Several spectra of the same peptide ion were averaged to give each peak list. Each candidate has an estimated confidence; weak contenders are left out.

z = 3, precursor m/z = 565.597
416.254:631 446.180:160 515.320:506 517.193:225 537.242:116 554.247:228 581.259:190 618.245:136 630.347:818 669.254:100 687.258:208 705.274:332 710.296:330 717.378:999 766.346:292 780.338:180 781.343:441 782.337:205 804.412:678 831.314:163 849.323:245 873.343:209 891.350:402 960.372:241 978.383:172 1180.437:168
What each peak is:
416.254 y3
515.320 y4
630.347 y5
717.378 y6
804.412 y7
766.346 y13²⁺
517.193 b4
618.245 b5
705.274 b6
891.350 b7
446.180 b7²⁺
978.383 b8
1180.437 b10
687.258 b6-H2O
873.343 b7-H2O
960.372 b8-H2O
Hits:
- YTDHTSWSSDVIQR | 99%
Elemental formula: C73H107N21O26
Monoisotopic mass: 1693.7696 Da
Cleavages seen: 9 of 13
Residues the ladder does not order: T2-H4, I12-R14

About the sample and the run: The sample is from Zea mays. The method of fragmentation was CID.